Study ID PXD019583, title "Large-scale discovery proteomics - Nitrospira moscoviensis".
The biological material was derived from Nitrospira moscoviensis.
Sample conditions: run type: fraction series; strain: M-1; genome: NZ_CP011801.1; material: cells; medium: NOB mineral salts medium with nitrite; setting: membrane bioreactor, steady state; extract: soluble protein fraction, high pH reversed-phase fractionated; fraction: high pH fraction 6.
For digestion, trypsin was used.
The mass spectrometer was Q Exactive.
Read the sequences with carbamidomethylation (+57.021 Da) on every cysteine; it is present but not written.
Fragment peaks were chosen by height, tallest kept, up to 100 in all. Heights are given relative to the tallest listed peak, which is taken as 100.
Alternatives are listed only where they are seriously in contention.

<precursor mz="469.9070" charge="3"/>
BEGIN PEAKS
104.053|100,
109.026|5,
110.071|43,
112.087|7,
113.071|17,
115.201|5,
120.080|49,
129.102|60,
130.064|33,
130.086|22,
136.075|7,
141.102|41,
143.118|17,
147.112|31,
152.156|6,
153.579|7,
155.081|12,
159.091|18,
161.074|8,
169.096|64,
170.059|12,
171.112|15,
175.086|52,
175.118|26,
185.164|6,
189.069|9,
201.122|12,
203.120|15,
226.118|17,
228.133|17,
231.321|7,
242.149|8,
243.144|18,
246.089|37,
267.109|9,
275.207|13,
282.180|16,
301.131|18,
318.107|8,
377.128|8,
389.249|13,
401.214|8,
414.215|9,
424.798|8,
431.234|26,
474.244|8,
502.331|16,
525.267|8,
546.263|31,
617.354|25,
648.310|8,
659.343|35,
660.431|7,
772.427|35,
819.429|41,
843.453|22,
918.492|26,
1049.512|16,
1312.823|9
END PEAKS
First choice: LGGMMVW(ox)DLNKK
Certainty: 75%
Close rivals: LGGMM(ox)VWDLNKK, probability 20%
The site of the modification is ambiguous.
Precursor neutral mass: 1406.699 Da
Labelled peaks for the leading candidate: imm M 104.053, y1-H2O 129.102, y1-NH3 130.086, a2 143.118, y1 147.112, imm W 159.091, b2 171.112, b3 228.133, internal-GGM 246.089, y2 275.207, internal-GGMM 377.128, y3 389.249, y6-H2O++ 401.214, y4 502.331, y8++ 525.267, y5 617.354, y6 819.429, y7 918.492